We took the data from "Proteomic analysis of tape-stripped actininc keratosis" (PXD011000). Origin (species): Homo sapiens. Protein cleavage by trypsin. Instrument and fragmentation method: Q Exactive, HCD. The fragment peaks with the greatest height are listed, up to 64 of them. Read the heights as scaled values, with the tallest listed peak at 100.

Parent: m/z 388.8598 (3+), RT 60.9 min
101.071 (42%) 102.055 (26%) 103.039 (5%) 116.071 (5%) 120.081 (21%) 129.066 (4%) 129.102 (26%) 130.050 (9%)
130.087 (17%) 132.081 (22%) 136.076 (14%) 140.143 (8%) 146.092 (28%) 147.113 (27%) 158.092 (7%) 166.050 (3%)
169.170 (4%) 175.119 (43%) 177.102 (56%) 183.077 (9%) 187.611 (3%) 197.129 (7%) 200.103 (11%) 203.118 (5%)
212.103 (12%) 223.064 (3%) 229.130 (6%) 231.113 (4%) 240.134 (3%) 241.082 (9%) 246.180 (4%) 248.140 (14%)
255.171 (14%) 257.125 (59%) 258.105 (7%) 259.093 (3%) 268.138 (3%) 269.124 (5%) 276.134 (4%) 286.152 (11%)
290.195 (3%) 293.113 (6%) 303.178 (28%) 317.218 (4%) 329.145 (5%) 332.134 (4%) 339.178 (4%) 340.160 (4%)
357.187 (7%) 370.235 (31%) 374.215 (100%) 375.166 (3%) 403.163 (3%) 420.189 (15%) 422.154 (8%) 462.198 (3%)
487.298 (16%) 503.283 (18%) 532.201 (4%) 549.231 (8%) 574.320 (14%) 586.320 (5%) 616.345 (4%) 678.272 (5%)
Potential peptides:
#1 (+57.02)-AQYEEIAQR: 85%
PTMs: carbamidomethylation on the N-terminus; Elemental formula: C49H77N15O18; Calculated monoisotopic mass: 1163.5571 Da; Intensity explained: 51%; Cleavages seen: 8 of 8; Stretches of unproven order: none
What each peak is:
ion	m/z
y3	374.215
b2	257.125
y1	175.119
a1	101.071
y2	303.178
imm. E	102.055
y4	487.298
b3	420.189
imm. Y	136.076
y2-NH3	286.152
int(AQ)	200.103
int(EE-H2O)	241.082
b4	549.231
int(YEE)	422.154
y3-NH3	357.187
y1-NH3	158.092
int(YE)	293.113
a2	229.130
b5	678.272
y5	616.345
b1	129.066
b4-NH3	532.201
y3 2+	187.611
b3-NH3	403.163
int(EE)	259.093